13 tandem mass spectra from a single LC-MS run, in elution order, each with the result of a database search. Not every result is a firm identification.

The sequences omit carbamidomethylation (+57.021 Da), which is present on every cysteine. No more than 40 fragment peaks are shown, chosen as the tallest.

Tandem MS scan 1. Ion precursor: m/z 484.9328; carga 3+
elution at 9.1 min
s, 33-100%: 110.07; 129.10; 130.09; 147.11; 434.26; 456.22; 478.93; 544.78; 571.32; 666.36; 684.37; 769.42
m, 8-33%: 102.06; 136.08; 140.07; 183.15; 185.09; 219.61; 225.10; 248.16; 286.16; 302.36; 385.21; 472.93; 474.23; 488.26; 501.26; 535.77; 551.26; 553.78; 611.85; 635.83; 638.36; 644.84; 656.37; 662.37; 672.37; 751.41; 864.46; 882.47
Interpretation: ETSRPLPTHSVTK
ID confidence: high, 99%
Alternative assignments: none in contention
Annotation: imm. H at 110.07; b4-H2O+ at 456.22; y1-H2O+ at 129.10; b6-H2O+ at 666.36; precursor-H2O+++ at 478.93; y7+ at 769.42; y4+ at 434.26; b6+ at 684.37; y1+ at 147.11; y1-NH3+ at 130.09; y5+ at 571.32; b10-H2O++ at 544.78; y6+ at 672.37; y2+ at 248.16; y7++ at 385.21; y5++ at 286.16; b8-H2O+ at 864.46; y11++ at 611.85; y12++ at 662.37; a1+ at 102.06; a6+ at 656.37; b8+ at 882.47; b9-H2O++ at 501.26; b10++ at 553.78; b4+ at 474.23; b12-H2O++ at 644.84; int(HS) at 225.10; y7-H2O+ at 751.41

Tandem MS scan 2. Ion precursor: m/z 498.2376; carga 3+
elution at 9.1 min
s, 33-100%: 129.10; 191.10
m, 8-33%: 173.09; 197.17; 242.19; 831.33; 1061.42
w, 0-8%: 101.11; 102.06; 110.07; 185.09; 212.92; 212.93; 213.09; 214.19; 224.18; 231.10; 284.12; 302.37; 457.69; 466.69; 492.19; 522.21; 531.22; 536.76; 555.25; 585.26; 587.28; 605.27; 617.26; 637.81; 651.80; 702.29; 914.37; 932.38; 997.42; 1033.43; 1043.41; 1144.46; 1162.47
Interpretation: KIPARDDM[+15.9949]ETETA
ID confidence: fairly high, 90%
Alternative assignments: none in contention
Annotation: y2+ at 191.10; b2+ at 242.19; y2-H2O+ at 173.09; imm. E at 102.06; y11-H2O++ at 617.26; b2-H2O+ at 224.18; int(PARDD) at 555.25; b10++ at 587.28; a2+ at 214.19; b9++ at 536.76; b11++ at 651.80; int(PARDDM[+15.9949]) at 702.29; a1+ at 101.11

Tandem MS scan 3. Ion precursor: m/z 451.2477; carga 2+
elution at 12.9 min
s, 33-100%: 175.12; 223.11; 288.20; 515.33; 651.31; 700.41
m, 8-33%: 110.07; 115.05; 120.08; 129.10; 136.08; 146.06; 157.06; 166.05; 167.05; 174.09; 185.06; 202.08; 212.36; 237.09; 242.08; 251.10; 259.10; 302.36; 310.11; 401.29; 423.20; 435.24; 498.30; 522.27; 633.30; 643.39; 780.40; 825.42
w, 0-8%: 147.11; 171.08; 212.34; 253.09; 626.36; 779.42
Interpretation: SNGQNLIR
ID confidence: high, 99%
Alternative assignments: none in contention
Annotation: y6+ at 700.41; y4+ at 515.33; y1+ at 175.12; y2+ at 288.20; b2+ at 202.08; y3+ at 401.29; b3+ at 259.10; b2-NH3+ at 185.06; y5+ at 643.39; b3-NH3+ at 242.08; y4-NH3+ at 498.30; a2+ at 174.09; y5-NH3+ at 626.36

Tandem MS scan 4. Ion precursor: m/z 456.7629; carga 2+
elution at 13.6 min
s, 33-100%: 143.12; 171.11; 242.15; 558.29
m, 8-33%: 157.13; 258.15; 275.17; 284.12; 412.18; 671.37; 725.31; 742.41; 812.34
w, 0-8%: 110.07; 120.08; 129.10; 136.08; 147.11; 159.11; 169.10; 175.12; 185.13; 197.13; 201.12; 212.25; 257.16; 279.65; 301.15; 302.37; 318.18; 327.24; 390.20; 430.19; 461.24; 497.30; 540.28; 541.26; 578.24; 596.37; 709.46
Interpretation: AVAIPADQK
ID confidence: high, 99%
Alternative assignments: none in contention
Annotation: y5+ at 558.29; a2+ at 143.12; b3+ at 242.15; b2+ at 171.11; y7+ at 742.41; y2+ at 275.17; int(AI-CO) at 157.13; int(PADQ) at 412.18; y2-NH3+ at 258.15; int(PAD) at 284.12; y6+ at 671.37; y3+ at 390.20; y5++ at 279.65; y1-H2O+ at 129.10; y2-H2O+ at 257.16; y5-H2O+ at 540.28; y1+ at 147.11; y5-NH3+ at 541.26; int(AI) at 185.13; y4+ at 461.24; int(PA) at 169.10

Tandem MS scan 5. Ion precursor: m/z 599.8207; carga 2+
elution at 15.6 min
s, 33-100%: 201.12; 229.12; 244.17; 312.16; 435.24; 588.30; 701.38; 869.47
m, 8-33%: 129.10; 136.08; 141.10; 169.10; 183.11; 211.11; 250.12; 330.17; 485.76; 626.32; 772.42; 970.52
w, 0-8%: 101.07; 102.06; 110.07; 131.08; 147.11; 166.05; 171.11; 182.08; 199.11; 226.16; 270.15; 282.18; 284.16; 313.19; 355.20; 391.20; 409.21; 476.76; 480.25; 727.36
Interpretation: EVTPAISQEPK
ID confidence: high, 99%
Alternative assignments: none in contention
Annotation: y8+ at 869.47; y8++ at 435.24; a2+ at 201.12; y5+ at 588.30; b2+ at 229.12; y2+ at 244.17; y6+ at 701.38; b3-H2O+ at 312.16; y7+ at 772.42; int(PA) at 169.10; y9+ at 970.52; int(PAISQE) at 626.32; y9++ at 485.76; b2-H2O+ at 211.11; int(PA-CO) at 141.10; y1-H2O+ at 129.10; b3+ at 330.17; int(TPA) at 270.15; y3-H2O+ at 355.20; int(TP) at 199.11; int(PAI) at 282.18; b5-H2O+ at 480.25; a1+ at 102.06; int(TP-CO) at 171.11; y1+ at 147.11; b4-H2O+ at 409.21; y2-H2O+ at 226.16; imm. Q at 101.07; y9-H2O++ at 476.76

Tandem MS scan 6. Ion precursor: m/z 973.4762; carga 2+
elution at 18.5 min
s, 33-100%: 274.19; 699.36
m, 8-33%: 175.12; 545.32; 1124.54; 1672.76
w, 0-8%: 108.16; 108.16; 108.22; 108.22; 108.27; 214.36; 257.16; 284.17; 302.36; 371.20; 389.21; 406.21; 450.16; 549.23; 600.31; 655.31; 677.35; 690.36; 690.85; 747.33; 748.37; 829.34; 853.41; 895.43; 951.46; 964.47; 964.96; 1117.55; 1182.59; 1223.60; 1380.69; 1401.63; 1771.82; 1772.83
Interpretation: VGGGYDPTPTNNIDRDVR
ID confidence: fairly high, 90%
Alternative assignments: none in contention
Annotation: y12++ at 699.36; y2+ at 274.19; b16+ at 1672.76; y4+ at 545.32; y1+ at 175.12; precursor-NH3++ at 964.96; y12-NH3++ at 690.85; y10-NH3+ at 1182.59; b6+ at 549.23; y12-NH3+ at 1380.69; y12-H2O++ at 690.36; b8+ at 747.33; y10++ at 600.31; y3+ at 389.21; precursor-H2O++ at 964.47; b14+ at 1401.63; y16-NH3+ at 1772.83; int(PTNNID) at 655.31; y16++ at 895.43; y2-NH3+ at 257.16; b17+ at 1771.82; y3-H2O+ at 371.20

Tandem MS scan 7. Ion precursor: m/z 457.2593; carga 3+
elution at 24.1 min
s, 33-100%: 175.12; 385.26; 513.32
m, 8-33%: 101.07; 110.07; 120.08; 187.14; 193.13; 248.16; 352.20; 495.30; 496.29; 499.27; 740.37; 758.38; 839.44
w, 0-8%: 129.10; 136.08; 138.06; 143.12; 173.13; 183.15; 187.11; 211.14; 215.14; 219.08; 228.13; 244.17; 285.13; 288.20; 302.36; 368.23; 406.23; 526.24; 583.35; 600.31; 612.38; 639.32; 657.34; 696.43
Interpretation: TLHFTGTVQPIR
ID confidence: low, 50%
Alternative assignments: TLHFTGTVQPLR (low, 50%)
Annotation for the first candidate: y3+ at 385.26; y1+ at 175.12; y4+ at 513.32; b7-H2O+ at 740.37; y4-NH3+ at 496.29; imm. Q at 101.07; b3+ at 352.20; b7+ at 758.38; imm. H at 110.07; y4-H2O+ at 495.30; a2+ at 187.14; imm. F at 120.08; y3++ at 193.13; b8-H2O+ at 839.44; b4+ at 499.27; b6+ at 657.34; b2+ at 215.14; int(HF) at 285.13; y5+ at 612.38; int(VQ) at 228.13; y2+ at 288.20; y3-NH3+ at 368.23; int(PI-CO) at 183.15; b5+ at 600.31; int(PI) at 211.14; b6-H2O+ at 639.32

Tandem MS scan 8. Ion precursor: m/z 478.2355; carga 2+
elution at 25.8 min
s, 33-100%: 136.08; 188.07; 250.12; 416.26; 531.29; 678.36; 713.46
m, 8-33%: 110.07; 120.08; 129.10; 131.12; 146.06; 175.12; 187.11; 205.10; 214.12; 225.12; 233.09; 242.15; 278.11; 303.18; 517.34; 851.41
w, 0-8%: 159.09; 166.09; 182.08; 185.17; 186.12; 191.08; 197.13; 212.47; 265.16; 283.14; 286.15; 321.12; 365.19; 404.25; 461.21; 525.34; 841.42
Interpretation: NYFDLQR
ID confidence: high, 99%
Alternative assignments: none in contention
Annotation: y5+ at 678.36; a2+ at 250.12; imm. Y at 136.08; y4+ at 531.29; y3+ at 416.26; imm. F at 120.08; y1+ at 175.12; int(LQ) at 242.15; b2+ at 278.11; y2+ at 303.18; y6+ at 841.42; y2-NH3+ at 286.15

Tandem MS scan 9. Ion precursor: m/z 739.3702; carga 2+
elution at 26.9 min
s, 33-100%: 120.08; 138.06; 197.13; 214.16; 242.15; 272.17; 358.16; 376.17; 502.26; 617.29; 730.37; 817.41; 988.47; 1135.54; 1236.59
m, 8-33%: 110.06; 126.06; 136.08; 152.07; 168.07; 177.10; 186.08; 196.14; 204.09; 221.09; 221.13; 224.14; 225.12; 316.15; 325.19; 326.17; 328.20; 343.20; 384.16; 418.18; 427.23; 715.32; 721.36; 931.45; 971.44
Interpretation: QLTFGNSIDTEPR
ID confidence: high, 99%
Alternative assignments: none in contention
Annotation: y9+ at 988.47; y2+ at 272.17; y11+ at 1236.59; a2+ at 214.16; imm. F at 120.08; y4+ at 502.26; y10+ at 1135.54; b2+ at 242.15; y5+ at 617.29; y7+ at 817.41; y8+ at 931.45; b3-NH3+ at 326.17; b2-H2O+ at 224.14; b3-H2O+ at 325.19; b3+ at 343.20; y9-NH3+ at 971.44; int(SID) at 316.15; b2-NH3+ at 225.12

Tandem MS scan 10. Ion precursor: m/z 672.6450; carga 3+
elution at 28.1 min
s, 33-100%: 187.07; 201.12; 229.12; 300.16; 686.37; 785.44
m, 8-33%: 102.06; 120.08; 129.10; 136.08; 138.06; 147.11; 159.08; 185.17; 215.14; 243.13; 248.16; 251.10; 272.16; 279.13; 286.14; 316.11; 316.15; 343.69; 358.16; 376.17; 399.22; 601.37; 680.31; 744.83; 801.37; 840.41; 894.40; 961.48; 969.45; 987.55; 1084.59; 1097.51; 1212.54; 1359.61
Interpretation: VEGEIEFDGAEFSKDDTK
ID confidence: high, 99%
Alternative assignments: none in contention
Annotation: int(GEI) at 300.16; a2+ at 201.12; b2+ at 229.12; y2+ at 248.16; y1-H2O+ at 129.10; y10+ at 1097.51; imm. F at 120.08; y16++ at 894.40; imm. E at 102.06; y11+ at 1212.54; y1+ at 147.11; y13++ at 744.83; y7+ at 840.41; y12++ at 680.31; y8+ at 969.45; y12+ at 1359.61; int(EGE) at 316.11; b3+ at 286.14; y14++ at 801.37

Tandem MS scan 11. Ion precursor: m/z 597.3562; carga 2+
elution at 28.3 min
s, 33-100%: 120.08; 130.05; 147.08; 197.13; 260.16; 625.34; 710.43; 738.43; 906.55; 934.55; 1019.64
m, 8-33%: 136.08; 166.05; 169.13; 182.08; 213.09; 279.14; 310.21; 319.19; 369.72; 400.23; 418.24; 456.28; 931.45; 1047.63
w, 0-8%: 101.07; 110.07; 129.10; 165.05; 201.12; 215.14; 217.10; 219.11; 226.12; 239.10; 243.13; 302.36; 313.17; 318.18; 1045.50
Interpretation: RTAAPQLPVIQ
ID confidence: high, 99%
Alternative assignments: none in contention
Annotation: b7+ at 738.43; y1+ at 147.08; y2+ at 260.16; b9+ at 934.55; a7+ at 710.43; y1-NH3+ at 130.05; a9+ at 906.55; b6+ at 625.34; int(PV) at 197.13; a10+ at 1019.64; y4+ at 456.28; b10+ at 1047.63; int(PV-CO) at 169.13; b7++ at 369.72; int(LPV) at 310.21; b4+ at 400.23; b8++ at 418.24; int(PQ) at 226.12; b6++ at 313.17; y2-NH3+ at 243.13; imm. Q at 101.07

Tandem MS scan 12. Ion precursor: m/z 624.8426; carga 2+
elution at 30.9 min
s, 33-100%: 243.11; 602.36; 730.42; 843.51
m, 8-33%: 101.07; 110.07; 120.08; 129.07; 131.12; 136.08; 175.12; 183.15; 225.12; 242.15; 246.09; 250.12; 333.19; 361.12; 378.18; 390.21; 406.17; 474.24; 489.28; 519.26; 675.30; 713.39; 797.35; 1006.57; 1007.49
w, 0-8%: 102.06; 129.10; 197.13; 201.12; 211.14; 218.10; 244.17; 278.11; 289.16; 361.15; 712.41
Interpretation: GANYIQLVTNR
ID confidence: high, 99%
Alternative assignments: none in contention
Annotation: y6+ at 730.42; y7+ at 843.51; b3+ at 243.11; y5+ at 602.36; y4+ at 489.28; y3+ at 390.21; a4+ at 378.18; int(IQ) at 242.15; b4+ at 406.17; imm. Y at 136.08; int(NY-CO) at 250.12; y8+ at 1006.57; b2+ at 129.07; y1+ at 175.12; a2+ at 101.07; y6-NH3+ at 713.39; b5+ at 519.26; int(VT) at 201.12; y6-H2O+ at 712.41; int(NY) at 278.11; y2+ at 289.16

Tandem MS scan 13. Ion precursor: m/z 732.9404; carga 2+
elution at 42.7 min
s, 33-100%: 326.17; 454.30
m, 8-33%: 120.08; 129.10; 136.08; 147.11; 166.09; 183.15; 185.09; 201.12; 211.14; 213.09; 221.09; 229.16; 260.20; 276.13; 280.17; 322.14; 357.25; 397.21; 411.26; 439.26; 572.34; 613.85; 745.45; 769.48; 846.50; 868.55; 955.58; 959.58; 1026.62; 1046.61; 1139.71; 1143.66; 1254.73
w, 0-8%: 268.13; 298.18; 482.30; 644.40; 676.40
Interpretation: LPDLASVTTLPPIK
ID confidence: high, 99%
Alternative assignments: none in contention
Annotation: y4+ at 454.30; b3+ at 326.17; y9+ at 955.58; y10+ at 1026.62; int(PD) at 213.09; y7+ at 769.48; int(PDLA) at 397.21; int(PD-CO) at 185.09; a2+ at 183.15; y1+ at 147.11; a4+ at 411.26; y2+ at 260.20; y12+ at 1254.73; b2+ at 211.14; y1-H2O+ at 129.10; y8+ at 868.55; y3+ at 357.25; b4+ at 439.26; y11+ at 1139.71; int(VT) at 201.12; a3+ at 298.18; y13++ at 676.40

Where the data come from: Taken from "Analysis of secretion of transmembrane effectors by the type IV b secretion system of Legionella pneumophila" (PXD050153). Taxonomy: Legionella pneumophila. Protease used: trypsin. Instrument = Q Exactive; fragmentation = HCD.